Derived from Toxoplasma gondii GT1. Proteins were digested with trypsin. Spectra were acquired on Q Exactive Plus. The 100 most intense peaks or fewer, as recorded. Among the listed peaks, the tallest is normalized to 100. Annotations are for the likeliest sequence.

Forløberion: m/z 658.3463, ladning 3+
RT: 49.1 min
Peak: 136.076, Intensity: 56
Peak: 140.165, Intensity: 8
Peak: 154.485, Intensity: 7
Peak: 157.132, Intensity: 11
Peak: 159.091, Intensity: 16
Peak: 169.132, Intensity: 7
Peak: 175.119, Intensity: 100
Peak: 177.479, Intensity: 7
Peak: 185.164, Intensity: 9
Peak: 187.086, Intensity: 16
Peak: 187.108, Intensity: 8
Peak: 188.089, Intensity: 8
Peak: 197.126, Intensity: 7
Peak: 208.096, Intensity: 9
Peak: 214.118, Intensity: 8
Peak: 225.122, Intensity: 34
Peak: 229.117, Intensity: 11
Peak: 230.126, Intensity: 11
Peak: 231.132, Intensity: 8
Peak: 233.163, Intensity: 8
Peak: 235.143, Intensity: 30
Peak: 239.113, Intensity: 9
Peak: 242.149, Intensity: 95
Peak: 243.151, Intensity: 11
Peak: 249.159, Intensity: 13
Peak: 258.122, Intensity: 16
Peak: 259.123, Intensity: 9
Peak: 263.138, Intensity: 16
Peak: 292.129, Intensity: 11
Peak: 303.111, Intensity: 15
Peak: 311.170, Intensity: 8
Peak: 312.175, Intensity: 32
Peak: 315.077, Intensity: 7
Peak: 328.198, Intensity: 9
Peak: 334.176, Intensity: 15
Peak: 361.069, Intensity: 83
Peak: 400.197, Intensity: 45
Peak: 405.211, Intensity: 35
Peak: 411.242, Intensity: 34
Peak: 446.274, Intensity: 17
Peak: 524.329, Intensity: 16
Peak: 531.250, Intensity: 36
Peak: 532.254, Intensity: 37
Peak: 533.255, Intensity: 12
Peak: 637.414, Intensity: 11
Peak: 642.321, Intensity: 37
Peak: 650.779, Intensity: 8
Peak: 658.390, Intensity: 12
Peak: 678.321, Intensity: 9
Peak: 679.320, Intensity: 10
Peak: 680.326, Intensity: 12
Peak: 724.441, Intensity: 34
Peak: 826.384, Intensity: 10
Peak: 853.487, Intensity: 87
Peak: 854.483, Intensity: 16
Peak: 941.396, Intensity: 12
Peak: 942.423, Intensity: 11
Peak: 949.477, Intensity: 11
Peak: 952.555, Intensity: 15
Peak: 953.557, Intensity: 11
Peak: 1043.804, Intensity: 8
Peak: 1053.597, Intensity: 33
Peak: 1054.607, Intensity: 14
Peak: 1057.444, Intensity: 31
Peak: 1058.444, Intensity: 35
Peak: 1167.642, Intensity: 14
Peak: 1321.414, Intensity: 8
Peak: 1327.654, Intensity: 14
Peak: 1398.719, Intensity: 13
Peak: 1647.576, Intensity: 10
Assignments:
- 175.119: y1
- 242.149: b2
- 853.487: y7
- 136.076: immonium Y
- 405.211: b3
- 225.122: b2-NH3
- 724.441: y6
- 411.242: y3
- 1053.597: y9
- 312.175: y2
- 235.143: internal-YV-CO
- 263.138: internal-YV
- 524.329: y4
- 854.483: y7 isotope
- 952.555: y8
- 303.111: internal-AAC(cam)
- 334.176: internal-YVA
- 1054.607: y9 isotope
- 1327.654: y11
- 1167.642: y10
- 1398.719: y12
- 637.414: y5
- 292.129: internal-QY
- 953.557: y8 isotope
- 229.117: internal-VE
- 243.151: b2 isotope
Top candidate: LQYVAAC(cam)NTVESLLVHR
Chance of being right: 99%
Mods: carbamidomethylation on C7; Elemental formula: C86H141N25O26S; Theoretical neutral mass: 1972.0200 Da; Error: -1.5 ppm; Share of listed intensity explained: 53%; Protein match: glutamate-5-semialdehyde dehydrogenase (TGGT1_270550, A0A125YZ40); Residues: 297-313; Organism: Toxoplasma gondii; Precursor neutral mass: 1972.017 Da; Stretches of unproven order: L1-Q2, V4-A5